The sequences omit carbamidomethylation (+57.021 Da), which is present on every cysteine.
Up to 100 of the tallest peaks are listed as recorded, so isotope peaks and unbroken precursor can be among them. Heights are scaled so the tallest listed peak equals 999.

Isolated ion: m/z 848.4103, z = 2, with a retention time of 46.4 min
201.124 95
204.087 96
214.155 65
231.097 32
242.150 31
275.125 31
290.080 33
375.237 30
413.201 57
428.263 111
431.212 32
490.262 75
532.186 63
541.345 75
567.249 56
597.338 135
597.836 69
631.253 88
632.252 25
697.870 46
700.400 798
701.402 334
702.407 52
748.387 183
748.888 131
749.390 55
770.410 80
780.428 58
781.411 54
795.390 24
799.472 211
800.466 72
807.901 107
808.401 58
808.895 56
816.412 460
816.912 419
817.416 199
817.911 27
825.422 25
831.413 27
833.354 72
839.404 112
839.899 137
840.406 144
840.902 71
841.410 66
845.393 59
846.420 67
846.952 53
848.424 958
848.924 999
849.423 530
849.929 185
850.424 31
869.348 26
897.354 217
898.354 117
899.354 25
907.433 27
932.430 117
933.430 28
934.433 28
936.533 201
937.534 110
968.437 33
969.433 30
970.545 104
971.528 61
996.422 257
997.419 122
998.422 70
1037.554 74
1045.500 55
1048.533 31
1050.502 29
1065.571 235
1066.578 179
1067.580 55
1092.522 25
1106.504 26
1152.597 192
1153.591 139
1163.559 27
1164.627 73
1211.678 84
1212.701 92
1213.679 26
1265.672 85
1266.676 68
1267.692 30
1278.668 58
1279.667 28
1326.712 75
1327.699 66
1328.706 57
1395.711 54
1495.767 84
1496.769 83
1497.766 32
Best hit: (+27.99)-NM(+15.99)QNVEHVPLSLDR
Match probability: 0.90
Alternative assignments: nothing close
Elemental formula: C70H114N22O25S
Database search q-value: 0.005
Protein: Proteasome subunit beta type-1 (PSMB1, P20618)
Position in protein: 185-198
Stretches of unproven order: N1-M2, P9-L10, S11-R14
Peaks accounted for: 290.080 b2, 490.262 y4, 532.186 b4, 567.249 b5-CH4SO, 631.253 b5, 632.252 b5 iso1, 700.400 y6, 701.402 y6 iso1, 702.407 y6 iso2, 799.472 y7, 816.412 parent-CH4SO++, 816.912 parent-CH4SO++ iso1, 817.416 parent-CH4SO++ iso2, 817.911 parent-CH4SO++ iso3, 833.354 b7-CH4SO, 839.404 parent-H2O++, 839.899 parent-NH3++, 840.406 parent-NH3++ iso1, 840.902 parent-NH3++ iso2, 841.410 parent-NH3++ iso3, 897.354 b7, 898.354 b7 iso1, 899.354 b7 iso2, 932.430 b8-CH4SO, 933.430 b8-CH4SO iso1, 934.433 b8-CH4SO iso2, 936.533 y8, 937.534 y8 iso1, 996.422 b8, 997.419 b8 iso1, 998.422 b8 iso2, 1048.533 y9-NH3, 1065.571 y9, 1066.578 y9 iso1, 1067.580 y9 iso2, 1164.627 y10, 1278.668 y11, 1279.667 y11 iso1

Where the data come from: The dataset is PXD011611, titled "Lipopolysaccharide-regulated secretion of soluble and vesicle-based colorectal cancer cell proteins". The analysed material came from Homo sapiens. Digestion protease: trypsin. Instrument and fragmentation method: Q Exactive, HCD.